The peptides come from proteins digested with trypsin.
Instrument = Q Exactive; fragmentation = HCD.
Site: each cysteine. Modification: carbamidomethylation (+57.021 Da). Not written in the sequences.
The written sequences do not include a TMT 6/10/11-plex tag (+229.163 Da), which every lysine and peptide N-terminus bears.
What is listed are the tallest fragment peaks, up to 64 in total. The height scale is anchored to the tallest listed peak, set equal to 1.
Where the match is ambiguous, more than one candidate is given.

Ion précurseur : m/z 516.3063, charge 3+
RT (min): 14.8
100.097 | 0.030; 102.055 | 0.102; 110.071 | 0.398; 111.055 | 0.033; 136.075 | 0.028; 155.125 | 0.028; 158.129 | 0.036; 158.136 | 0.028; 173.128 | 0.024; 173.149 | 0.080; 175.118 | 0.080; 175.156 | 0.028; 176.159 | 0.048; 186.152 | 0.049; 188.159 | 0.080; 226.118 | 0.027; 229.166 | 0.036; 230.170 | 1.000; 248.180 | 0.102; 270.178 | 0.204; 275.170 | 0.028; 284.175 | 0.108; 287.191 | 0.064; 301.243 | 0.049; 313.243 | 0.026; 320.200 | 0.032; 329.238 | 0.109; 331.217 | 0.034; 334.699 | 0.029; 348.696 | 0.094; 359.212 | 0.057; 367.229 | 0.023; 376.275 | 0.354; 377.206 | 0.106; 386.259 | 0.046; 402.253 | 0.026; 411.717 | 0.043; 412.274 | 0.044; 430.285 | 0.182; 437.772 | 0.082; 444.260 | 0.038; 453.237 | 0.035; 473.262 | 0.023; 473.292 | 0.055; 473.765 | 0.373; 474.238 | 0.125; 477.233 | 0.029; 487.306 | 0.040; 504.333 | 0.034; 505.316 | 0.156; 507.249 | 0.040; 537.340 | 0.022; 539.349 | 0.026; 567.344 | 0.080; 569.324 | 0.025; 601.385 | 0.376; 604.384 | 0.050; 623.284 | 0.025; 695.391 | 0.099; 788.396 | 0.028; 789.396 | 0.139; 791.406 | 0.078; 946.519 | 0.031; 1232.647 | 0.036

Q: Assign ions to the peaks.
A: 376.275 y1+ +K, 504.333 y2+ +Q, 601.385 y3+ +P, 537.340 y5++ +KD, 359.212 b1+ +E, 474.238 b2+ +D, 946.519 b4+ +KD, 473.765 b4++, 487.306 y2-NH3+, 331.217 a1+, 102.055 imm E, 230.170 tag ion

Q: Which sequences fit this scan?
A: EDKDPQK
How sure: strong

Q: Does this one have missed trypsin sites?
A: Yes; the enzyme missed 1, after K3.

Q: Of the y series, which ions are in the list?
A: y1, y2, y3 and y5.

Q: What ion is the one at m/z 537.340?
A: Ion y5++ is the peak at m/z 537.340: the last 5 residues (KDPQK), charge 2+.